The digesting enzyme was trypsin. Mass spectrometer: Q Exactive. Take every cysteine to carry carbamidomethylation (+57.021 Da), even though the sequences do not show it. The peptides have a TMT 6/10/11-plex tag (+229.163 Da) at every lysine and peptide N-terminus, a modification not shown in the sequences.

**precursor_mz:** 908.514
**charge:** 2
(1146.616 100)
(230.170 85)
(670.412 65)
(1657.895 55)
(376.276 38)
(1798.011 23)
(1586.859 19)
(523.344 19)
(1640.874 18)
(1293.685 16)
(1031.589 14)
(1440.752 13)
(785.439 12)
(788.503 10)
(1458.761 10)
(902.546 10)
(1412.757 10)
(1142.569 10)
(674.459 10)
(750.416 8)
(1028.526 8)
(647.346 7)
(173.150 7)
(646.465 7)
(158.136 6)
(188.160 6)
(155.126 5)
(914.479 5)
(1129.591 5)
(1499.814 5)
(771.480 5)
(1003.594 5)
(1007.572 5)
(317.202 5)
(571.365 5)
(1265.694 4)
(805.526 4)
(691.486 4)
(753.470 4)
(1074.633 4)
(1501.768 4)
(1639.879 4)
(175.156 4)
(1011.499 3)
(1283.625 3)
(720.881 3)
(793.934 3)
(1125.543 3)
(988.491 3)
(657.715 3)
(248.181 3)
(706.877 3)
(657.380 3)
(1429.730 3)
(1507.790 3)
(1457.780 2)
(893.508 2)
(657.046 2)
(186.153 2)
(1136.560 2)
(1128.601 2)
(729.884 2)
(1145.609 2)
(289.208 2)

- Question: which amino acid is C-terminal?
  Lysine (K)

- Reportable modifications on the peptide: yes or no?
  Nope.

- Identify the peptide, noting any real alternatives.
  SKNNEDFFK, 99%

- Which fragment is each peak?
  1146.616 -> b6 | 230.170 -> whole tag | 670.412 -> y3 | 376.276 -> y1 | 523.344 -> y2 | 1293.685 -> b7 | 1031.589 -> b5 | 1440.752 -> b8 | 785.439 -> y4 | 788.503 -> b3 | 902.546 -> b4 | 1412.757 -> a8 | 1142.569 -> y7 | 674.459 -> b2 | 750.416 -> y8^2+ | 1028.526 -> y6 | 647.346 -> b7^2+ | 646.465 -> a2 | 914.479 -> y5 | 1129.591 -> b6-NH3 | 1499.814 -> y8 | 771.480 -> b3-NH3 | 1003.594 -> a5 | 317.202 -> b1 | 1265.694 -> a7 | 1011.499 -> y6-NH3 | 720.881 -> b8^2+ | 1125.543 -> y7-NH3 | 1128.601 -> b6-H2O | 289.208 -> a1

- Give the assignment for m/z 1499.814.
  m/z 1499.814 is due to y8, that is, the last 8 residues (KNNEDFFK), charge 1+.